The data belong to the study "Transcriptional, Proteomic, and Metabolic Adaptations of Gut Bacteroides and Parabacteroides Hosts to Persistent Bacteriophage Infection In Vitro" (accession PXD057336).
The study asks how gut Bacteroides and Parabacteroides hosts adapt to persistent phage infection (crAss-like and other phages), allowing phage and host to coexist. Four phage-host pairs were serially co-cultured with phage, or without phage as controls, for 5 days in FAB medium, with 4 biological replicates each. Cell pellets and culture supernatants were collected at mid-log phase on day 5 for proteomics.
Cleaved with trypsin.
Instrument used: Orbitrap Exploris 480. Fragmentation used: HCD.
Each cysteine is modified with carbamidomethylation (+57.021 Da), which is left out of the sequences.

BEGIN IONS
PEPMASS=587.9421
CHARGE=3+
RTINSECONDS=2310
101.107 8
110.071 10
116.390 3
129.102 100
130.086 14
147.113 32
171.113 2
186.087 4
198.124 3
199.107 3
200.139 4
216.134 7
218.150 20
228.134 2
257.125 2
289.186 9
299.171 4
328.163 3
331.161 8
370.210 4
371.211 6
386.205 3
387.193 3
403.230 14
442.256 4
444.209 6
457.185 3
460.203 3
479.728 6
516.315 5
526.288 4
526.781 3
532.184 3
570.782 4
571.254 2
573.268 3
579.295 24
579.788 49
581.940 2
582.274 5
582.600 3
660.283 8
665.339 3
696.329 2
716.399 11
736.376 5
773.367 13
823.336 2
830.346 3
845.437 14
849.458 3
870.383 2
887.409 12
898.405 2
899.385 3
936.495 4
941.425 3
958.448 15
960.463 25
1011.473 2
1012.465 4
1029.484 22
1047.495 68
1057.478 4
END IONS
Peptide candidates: {"SDKNDEHSLANNYVR": 0.85}
PTMs: none; Formula: C72H112N24O28; Explained intensity: 8%; Backbone bonds with an ion: 5 of 14; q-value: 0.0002; Residues the ladder does not order: S1-K3, N4-H7, N11-R15
Peak labels: 101.107 K immonium, 110.071 H immonium, 331.161 b(3), 457.185 b(8)^2, 581.940 p-18^3, 582.274 p-17^3, 665.339 y(5), 736.376 y(6), 849.458 y(7), 936.495 y(8)